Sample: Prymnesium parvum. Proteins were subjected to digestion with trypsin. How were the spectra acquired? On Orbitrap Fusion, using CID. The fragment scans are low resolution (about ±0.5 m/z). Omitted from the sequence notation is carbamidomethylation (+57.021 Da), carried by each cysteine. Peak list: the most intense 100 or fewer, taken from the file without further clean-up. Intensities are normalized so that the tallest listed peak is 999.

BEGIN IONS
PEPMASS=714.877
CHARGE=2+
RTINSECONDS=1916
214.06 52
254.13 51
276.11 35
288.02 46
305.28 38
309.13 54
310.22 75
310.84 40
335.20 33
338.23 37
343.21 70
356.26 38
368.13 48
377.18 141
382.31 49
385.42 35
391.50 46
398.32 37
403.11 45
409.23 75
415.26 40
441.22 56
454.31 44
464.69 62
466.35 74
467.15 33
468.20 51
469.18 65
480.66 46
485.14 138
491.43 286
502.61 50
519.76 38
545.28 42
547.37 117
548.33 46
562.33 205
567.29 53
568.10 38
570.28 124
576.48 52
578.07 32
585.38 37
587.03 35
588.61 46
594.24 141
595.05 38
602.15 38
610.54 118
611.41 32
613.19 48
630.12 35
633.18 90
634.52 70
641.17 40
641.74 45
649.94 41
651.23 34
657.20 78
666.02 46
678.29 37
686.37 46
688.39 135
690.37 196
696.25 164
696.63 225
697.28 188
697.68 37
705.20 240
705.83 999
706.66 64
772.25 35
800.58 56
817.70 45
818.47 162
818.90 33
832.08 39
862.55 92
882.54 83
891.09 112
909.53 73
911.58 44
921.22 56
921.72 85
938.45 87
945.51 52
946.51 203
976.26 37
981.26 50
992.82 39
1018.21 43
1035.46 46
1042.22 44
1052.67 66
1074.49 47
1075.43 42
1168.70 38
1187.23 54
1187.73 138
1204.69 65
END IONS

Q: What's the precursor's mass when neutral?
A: Multiplying (m/z − 1.00728) by 2 gives a neutral mass of 1427.739 Da.

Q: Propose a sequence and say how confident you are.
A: QLLQQQQANTTR (99%)

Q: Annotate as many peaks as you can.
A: 276.11: y2 +TR; 377.18: y3 +T; 491.43: y4 +N; 562.33: y5 +A; 690.37: y6 +Q; 818.47: y7 +Q; 946.51: y8 +Q; 1074.49: y9 +Q; 1187.73: y10 +L; 611.41: b5; 938.45: b8 +QQA; 1052.67: b9 +N; 545.28: y5-NH3; 338.23: b3-NH3; 466.35: b4-NH3; 594.24: b5-NH3 or y10++; 705.83: parent-H2O++